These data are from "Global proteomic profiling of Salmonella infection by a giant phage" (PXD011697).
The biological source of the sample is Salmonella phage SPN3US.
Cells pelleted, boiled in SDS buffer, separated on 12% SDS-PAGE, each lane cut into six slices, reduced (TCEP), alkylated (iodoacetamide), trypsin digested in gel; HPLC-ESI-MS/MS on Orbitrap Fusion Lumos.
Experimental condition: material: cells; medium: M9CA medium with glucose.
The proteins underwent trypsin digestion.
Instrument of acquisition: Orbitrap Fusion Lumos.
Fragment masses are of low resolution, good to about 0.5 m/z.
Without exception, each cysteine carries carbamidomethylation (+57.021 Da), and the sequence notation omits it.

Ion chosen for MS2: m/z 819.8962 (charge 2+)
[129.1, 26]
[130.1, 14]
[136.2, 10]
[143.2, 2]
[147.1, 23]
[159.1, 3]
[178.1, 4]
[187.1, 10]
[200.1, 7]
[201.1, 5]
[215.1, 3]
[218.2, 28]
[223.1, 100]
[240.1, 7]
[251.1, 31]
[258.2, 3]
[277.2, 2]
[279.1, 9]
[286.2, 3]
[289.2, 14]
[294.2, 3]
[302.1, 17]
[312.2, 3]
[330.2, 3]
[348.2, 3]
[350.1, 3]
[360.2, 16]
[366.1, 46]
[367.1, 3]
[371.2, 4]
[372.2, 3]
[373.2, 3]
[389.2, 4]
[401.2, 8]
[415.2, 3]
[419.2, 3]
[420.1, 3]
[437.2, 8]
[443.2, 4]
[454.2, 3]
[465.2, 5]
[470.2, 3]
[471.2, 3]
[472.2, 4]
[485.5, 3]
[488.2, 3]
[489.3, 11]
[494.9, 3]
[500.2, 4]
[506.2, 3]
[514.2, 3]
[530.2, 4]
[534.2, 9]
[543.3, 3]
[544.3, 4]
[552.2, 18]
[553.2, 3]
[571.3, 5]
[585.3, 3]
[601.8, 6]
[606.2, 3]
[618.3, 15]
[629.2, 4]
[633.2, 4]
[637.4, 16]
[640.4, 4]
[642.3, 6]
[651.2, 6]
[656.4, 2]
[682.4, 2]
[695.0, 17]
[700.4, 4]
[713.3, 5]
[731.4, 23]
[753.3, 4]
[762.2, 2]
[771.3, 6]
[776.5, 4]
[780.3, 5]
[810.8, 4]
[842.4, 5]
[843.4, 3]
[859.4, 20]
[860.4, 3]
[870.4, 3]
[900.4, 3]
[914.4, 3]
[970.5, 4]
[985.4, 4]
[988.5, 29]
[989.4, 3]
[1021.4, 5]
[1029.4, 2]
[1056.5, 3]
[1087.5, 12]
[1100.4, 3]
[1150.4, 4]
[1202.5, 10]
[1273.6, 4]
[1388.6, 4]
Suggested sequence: SYDADVEKLEEAAAK - 99%
Mods: none
Monoisotopic mass: 1637.7784 Da
Mass error: -0.4 ppm
Matched intensity: 69%
Backbone bonds with an ion: 13 of 14
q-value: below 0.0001
Taxon: Salmonella phage
Precursor neutral mass: 1637.778 Da
Order not fixed by the main ion series: S1-Y2
Matched peaks:
- 147.1: y1+
- 218.2: y2+
- 289.2: y3+
- 360.2: y4+
- 489.3: y5+
- 618.3: y6+
- 731.4: y7+
- 859.4: y8+
- 988.5: y9+
- 1087.5: y10+
- 544.3: y10++
- 1202.5: y11+
- 601.8: y11++
- 1273.6: y12+
- 637.4: y12++
- 695.0: y13++
- 251.1: b2+
- 366.1: b3+
- 437.2: b4+
- 552.2: b5+
- 651.2: b6+
- 780.3: b7+
- 1021.4: b9+
- 1150.4: b10+
- 129.1: y1-H2O+
- 200.1: y2-H2O+
- 472.2: y5-NH3+
- 713.3: y7-H2O+
- 970.5: y9-H2O+
- 348.2: b3-H2O+
- 419.2: b4-H2O+
- 534.2: b5-H2O+
- 633.2: b6-H2O+
- 762.2: b7-H2O+
- 223.1: a2+
- 136.2: immonium Y
- 367.1: b3+ isotope
- 553.2: b5+ isotope
- 860.4: y8+ isotope
- 989.4: y9+ isotope